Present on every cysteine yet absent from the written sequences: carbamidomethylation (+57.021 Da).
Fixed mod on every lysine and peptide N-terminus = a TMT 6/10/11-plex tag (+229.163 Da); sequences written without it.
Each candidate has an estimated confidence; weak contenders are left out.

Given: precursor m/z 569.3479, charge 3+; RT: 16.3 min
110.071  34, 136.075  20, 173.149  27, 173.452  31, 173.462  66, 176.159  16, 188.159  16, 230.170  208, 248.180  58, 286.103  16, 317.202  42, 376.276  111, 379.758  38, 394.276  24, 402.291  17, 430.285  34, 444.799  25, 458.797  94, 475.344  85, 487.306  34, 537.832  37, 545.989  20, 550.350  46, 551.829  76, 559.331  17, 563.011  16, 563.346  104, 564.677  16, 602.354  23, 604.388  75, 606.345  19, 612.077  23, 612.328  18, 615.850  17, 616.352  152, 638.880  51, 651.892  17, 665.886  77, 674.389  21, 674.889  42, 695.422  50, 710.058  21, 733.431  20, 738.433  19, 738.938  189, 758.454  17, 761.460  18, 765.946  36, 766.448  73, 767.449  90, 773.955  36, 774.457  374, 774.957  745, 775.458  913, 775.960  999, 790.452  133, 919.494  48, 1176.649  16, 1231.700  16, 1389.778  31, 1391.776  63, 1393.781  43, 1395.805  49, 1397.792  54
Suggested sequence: SIKEGEEVK 0.99
Modifications: only the fixed ones; Chemical formula: C67[13C]12H135N14[15N]3O23; Calculated mass: 1705.0230 Da; Bonds covered: 8 of 8; Protein match: Ciliogenesis-associated TTC17-interacting protein (CATIP, Q7Z7H3); Position in protein: 149-157; Organism: Homo sapiens
Peak assignments: {"230.170": "cleaved tag", "317.202": "b1", "376.276": "y1", "394.276": "b3 2+", "402.291": "a2", "430.285": "b2", "458.797": "b4 2+", "475.344": "y2", "487.306": "b5 2+", "551.829": "b6 2+", "563.346": "precursor-H2O 3+", "604.388": "y3", "616.352": "b7 2+", "638.880": "y7 2+", "665.886": "b8 2+", "695.422": "y8 2+", "733.431": "y4", "790.452": "y5", "919.494": "y6", "1231.700": "b7"}

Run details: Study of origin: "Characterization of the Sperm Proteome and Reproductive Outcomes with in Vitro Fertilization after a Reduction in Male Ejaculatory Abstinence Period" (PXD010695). The sample was prepared from Homo sapiens. Conditions of this sample: material: sperm from semen; clinical group: normal. Enzyme used for proteolysis: trypsin. Fragmentation: HCD; instrument: Orbitrap Fusion.